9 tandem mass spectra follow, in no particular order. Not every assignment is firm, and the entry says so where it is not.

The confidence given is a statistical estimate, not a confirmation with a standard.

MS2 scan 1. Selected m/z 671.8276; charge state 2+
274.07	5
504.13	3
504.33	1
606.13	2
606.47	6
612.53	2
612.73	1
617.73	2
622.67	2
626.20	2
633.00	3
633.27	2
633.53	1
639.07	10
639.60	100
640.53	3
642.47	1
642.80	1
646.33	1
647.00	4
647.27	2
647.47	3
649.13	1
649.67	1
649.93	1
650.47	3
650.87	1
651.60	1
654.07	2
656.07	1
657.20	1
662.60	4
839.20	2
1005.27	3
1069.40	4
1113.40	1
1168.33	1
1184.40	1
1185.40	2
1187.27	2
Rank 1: (tmtpro)-M(ox)EEETEVR
Estimated probability: 90%
PTMs: a TMTpro tag on the N-terminus and oxidation on M1
From protein: Pinin (PNN, Q9H307)
Protein's organism: Homo sapiens
Observed mass: 1341.641 Da
Peaks accounted for: y2 274.07 | y4 504.13 | precursor-H2O(2+) 662.60 | b6 1069.40

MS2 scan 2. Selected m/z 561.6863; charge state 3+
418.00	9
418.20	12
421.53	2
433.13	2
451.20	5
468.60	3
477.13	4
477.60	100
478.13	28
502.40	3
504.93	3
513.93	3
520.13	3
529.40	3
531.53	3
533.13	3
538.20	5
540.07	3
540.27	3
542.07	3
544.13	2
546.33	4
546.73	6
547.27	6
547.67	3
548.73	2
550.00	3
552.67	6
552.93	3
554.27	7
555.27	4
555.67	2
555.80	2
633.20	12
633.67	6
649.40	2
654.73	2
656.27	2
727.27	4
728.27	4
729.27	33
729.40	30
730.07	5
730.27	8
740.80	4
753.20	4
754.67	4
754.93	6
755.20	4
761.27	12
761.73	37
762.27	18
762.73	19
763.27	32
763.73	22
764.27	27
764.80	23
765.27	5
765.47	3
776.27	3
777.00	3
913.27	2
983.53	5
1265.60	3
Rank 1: (tmtpro)-LPVDIAYK(tmtpro)R
Estimated probability: 85%
Next best: none of these 15%
PTMs: a TMTpro tag on the N-terminus and a TMTpro tag on K8
From protein: Desmoplakin (DSP, P15924)
Protein's organism: Homo sapiens
Observed mass: 1682.037 Da
Peaks accounted for: b1 418.20 | y5(2+) 477.60 | y8(2+) 633.20 | b4 729.27 | b8(2+) 754.93 | y8 1265.60

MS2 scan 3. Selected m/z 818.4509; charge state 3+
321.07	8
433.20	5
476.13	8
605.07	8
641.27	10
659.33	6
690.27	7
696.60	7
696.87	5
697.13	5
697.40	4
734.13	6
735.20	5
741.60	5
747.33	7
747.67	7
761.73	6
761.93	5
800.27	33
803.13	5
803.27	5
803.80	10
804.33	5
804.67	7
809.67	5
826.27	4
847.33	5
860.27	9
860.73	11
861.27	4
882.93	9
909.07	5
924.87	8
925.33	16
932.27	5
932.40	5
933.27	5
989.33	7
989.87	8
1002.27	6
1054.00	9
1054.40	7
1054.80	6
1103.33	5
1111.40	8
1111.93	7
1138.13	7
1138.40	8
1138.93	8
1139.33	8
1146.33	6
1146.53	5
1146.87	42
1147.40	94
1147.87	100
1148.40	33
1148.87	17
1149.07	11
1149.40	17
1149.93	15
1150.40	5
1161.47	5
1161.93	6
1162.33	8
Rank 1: (tmtpro)-QQEIEEK(tmtpro)LIEEETAR
Estimated probability: 90%
PTMs: a TMTpro tag on the N-terminus and a TMTpro tag on K7
From protein: Arginine and glutamate-rich protein 1 (ARGLU1, Q9NWB6)
Protein's organism: Homo sapiens
Observed mass: 2452.331 Da
Peaks accounted for: b1 433.20 | y4 476.13 | b3 690.27 | y9(2+) 696.87 | b7(2+) 747.67 | y7 847.33 | b9(2+) 860.73 | y12(2+) 882.93 | b10(2+) 925.33 | b5 932.40 | b11(2+) 989.87 | b12(2+) 1054.00

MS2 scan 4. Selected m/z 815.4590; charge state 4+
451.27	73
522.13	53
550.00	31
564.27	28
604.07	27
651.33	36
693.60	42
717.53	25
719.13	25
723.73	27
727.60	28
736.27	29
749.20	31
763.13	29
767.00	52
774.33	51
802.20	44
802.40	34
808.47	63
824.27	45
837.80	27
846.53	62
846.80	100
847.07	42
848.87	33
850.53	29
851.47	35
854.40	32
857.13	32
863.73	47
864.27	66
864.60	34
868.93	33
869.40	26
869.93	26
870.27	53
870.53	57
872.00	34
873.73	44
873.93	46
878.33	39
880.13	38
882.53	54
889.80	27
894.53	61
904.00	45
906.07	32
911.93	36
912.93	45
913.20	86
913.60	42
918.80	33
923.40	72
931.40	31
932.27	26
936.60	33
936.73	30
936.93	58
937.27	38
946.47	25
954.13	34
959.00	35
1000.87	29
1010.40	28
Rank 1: (tmtpro)-NGFIQSLK(tmtpro)DDPSQSANLLAEAK(tmtpro)
Estimated probability: 90%
PTMs: a TMTpro tag on the N-terminus, a TMTpro tag on K8 and a TMTpro tag on K22
From protein: Immunoglobulin G-binding protein A (spa, P38507)
Protein's organism: Staphylococcus aureus
Observed mass: 3257.807 Da
Peaks accounted for: y1 451.27 | y2 522.13 | y3 651.33 | b4 736.27 | y12(2+) 767.00 | y13(2+) 824.27 | b5 864.27

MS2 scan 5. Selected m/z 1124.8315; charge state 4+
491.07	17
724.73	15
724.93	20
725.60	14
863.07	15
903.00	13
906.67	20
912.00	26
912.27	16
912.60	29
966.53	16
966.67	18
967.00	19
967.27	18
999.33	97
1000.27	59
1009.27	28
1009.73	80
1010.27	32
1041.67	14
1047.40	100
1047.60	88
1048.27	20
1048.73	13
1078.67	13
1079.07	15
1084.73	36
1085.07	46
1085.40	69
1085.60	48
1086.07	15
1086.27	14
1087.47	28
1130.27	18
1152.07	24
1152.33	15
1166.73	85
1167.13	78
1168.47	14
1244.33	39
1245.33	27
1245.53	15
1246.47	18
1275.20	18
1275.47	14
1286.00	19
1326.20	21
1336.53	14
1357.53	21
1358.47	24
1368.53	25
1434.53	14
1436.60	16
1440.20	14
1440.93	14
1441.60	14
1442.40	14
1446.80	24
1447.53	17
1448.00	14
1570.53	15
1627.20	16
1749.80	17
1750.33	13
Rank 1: (tmtpro)-ADAQQNK(tmtpro)FNK(tmtpro)DQQSAFYEILNMPNLNEEQR
Estimated probability: 90%
PTMs: a TMTpro tag on the N-terminus, a TMTpro tag on K7 and a TMTpro tag on K10
From protein: Immunoglobulin G-binding protein A (spa, P38507)
Protein's organism: Staphylococcus aureus
Observed mass: 4495.297 Da
Peaks accounted for: b2 491.07 | b16(3+) 912.27 | b17(3+) 966.67 | y8 999.33 | y8 iso1 1000.27 | b18(3+) 1009.73 | b19(3+) 1047.40 | b20(3+) 1085.07 | y9 1130.27 | b22(3+) 1166.73 | y10 1244.33 | y10 iso1 1245.33 | y11 1357.53 | y21(2+) 1436.60 | b17-H2O(2+) 1440.20 | b29(3+) 1441.60 | b19(2+) 1570.53 | b20(2+) 1627.20 | b22(2+) 1749.80

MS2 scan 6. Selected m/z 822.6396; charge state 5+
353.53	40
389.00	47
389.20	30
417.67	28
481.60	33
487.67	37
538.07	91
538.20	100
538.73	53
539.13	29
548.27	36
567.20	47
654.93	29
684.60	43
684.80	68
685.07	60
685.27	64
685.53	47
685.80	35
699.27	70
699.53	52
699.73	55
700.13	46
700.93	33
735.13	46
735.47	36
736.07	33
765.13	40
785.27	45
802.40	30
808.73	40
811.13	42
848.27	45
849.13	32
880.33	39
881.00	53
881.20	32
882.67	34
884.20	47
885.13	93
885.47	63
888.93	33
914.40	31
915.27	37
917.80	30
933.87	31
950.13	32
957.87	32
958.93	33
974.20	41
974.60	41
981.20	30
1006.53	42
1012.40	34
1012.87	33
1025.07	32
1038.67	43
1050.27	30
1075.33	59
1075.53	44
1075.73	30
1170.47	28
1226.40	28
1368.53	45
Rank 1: (tmtpro)-AMQAAGQIPATALLPTM(ox)TPDGLAVTPTPVPVVGSQMTR
Estimated probability: 60%
Next best: none of these 40%
Observed mass: 4108.162 Da
Peaks accounted for: b5(2+) or y3-H2O 389.20 | b6(2+) 417.67 | y9 974.20 | b8 1075.33 | y11 1170.47 | y13 1368.53

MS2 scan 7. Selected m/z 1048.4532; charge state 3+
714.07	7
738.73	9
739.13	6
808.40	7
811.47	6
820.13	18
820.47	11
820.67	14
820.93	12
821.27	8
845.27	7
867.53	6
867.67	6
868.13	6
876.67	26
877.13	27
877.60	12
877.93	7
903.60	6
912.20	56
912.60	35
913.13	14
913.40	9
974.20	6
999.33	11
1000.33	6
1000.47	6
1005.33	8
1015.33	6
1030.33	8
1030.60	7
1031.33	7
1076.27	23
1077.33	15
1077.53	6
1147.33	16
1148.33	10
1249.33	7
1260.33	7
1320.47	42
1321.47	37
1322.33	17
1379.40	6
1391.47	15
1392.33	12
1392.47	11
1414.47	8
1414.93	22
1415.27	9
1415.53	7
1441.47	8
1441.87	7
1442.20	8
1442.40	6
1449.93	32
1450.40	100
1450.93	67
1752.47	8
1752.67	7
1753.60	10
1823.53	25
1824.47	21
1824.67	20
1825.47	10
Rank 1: (tmtpro)-DMYMESEGGDGYLAPENGYLMEAAPE
Estimated probability: 60%
Next best: none of these 40%
Observed mass: 3142.338 Da
Peaks accounted for: b3 714.07 | b11(2+) 738.73 | b12(2+) 820.47 | b4 845.27 | b13-H2O(2+) 867.67 | b13(2+) 877.13 | b14(2+) 912.20 | b5 974.20 | y12 1320.47 | y12 iso1 1321.47 | y13 1391.47 | y13 iso1 1392.33 | b23(2+) 1414.93 | b24(2+) 1450.40 | b13 1752.47 | b14 1823.53 | b14 iso1 1824.47

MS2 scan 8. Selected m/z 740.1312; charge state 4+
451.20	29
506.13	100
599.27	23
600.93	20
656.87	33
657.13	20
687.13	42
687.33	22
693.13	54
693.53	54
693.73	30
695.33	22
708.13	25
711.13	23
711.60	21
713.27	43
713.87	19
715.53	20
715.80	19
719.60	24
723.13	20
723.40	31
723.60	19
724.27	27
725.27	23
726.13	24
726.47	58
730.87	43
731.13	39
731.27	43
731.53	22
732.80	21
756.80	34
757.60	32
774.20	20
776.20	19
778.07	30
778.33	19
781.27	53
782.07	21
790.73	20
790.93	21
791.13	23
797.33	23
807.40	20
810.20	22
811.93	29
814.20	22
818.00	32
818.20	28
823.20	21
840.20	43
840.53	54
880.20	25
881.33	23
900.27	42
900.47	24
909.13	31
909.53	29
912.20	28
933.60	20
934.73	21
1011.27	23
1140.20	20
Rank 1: (ac)-SYGRPPPDVEGM(ox)TSLK(tmtpro)VDNLTYR
Estimated probability: 99%
PTMs: acetylation on the N-terminus, oxidation on M12 and a TMTpro tag on K16
From protein: Serine/arginine-rich splicing factor 2 (SRSF2, Q01130)
Protein's organism: Homo sapiens
Observed mass: 2956.496 Da
Peaks accounted for: b4 or b9(2+) 506.13 | b11(2+) 599.27 | y8(2+) 656.87 | b16(3+) 693.53 | b13(2+) 723.40 | b17(3+) 726.47 | y6 781.27 | b7 797.33 | y11(2+) 807.40 | b20(3+) 840.53 | y13(2+) 909.53

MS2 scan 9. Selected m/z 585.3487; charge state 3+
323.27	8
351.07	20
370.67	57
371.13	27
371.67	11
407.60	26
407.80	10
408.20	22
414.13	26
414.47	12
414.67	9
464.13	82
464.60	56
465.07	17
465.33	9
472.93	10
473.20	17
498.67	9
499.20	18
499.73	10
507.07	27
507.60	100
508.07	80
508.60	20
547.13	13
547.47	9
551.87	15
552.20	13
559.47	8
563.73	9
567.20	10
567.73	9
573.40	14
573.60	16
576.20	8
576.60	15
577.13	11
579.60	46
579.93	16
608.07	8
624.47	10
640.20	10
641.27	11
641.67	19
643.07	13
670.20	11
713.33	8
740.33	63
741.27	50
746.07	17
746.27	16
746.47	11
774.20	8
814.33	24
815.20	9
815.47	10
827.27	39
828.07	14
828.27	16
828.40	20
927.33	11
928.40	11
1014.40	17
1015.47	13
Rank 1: (tmtpro)-MAPPLLSPGLGLQR
Estimated probability: 99%
PTMs: a TMTpro tag on the N-terminus
From protein: PR domain zinc finger protein 14 (PRDM14, Q9GZV8)
Protein's organism: Homo sapiens
Observed mass: 1753.024 Da
Peaks accounted for: y7(2+) 370.67 | y8(2+) 414.13 | b6(2+) 464.13 | y4 473.20 | b2 507.07 | b7(2+) 507.60 | precursor-H2O(3+) 579.60 | y12(2+) 624.47 | b10(2+) 641.27 | y6 643.07 | y7 740.33 | b5 814.33 | b5 iso1 815.20 | y8 827.27 | b6 927.33 | b7 1014.40 | b7 iso1 1015.47

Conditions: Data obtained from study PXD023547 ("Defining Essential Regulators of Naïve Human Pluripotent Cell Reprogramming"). Source species: Homo sapiens. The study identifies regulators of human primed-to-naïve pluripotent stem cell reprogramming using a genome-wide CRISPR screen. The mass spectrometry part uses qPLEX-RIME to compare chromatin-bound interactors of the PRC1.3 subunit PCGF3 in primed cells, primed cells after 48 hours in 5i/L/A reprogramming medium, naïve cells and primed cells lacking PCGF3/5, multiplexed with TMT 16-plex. Dual cross-linking (DSG, formaldehyde), feeder depletion, nuclear chromatin sonication, anti-PCGF3+5 immunoprecipitation, on-bead trypsin digestion, TMT 16-plex labelling (qPLEX-RIME), Orbitrap Fusion Lumos LC-MS/MS; processed in Proteome Discoverer. The sample: material: pluripotent stem cell chromatin; extract: anti-PCGF3+5 chromatin immunoprecipitation (RIME). The protease here was trypsin. How were the spectra acquired? On Orbitrap Fusion Lumos, using CID. MS2 resolution: low (0.5 m/z tolerance).